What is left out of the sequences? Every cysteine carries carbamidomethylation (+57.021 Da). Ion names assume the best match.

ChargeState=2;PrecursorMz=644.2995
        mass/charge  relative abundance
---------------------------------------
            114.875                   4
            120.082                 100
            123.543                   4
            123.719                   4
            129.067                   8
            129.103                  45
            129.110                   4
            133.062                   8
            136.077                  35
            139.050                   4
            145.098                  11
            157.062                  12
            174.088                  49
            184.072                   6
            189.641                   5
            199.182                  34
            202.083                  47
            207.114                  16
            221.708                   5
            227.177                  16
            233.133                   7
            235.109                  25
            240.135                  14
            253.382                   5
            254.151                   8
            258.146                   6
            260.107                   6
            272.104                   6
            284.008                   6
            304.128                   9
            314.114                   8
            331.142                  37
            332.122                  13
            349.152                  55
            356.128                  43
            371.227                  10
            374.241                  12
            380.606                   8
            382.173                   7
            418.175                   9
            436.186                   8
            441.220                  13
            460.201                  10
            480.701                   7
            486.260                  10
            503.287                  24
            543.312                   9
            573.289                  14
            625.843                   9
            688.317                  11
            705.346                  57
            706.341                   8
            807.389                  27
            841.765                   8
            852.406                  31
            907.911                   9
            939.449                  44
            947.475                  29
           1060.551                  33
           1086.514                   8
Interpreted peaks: immonium F at 120.082, y1+ at 133.062, a2+ at 174.088, b2-H2O+ at 184.072, b2+ at 202.083, internal-SF-CO at 207.114, internal-SF at 235.109, internal-EK-H2O at 240.135, internal-EK at 258.146, b3-H2O+ at 331.142, b3-NH3+ at 332.122, b3+ at 349.152, y3+ at 374.241, b4-H2O+ at 418.175, b4+ at 436.186, y4-NH3+ at 486.260, y4+ at 503.287, y6-NH3+ at 688.317, y6+ at 705.346, y7+ at 852.406, y8+ at 939.449, y9+ at 1086.514
Peptide: NSFSFSDEKLN
Estimated confidence: 0.99
Mods: none; Chemical formula: C56H82N14O21; Theoretical neutral mass: 1286.5779 Da; Precursor mass error: +5.1 ppm; Bond coverage: 7 of 10; Source protein: Regulator of cell cycle RGCC (RGCC, Q9H4X1); Position in protein: 86-96; Observed mass: 1286.584 Da; Residues the ladder does not order: N1-S2, S6-D7, K9-L10

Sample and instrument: The analysed material came from Homo sapiens. Fragmentation used: HCD.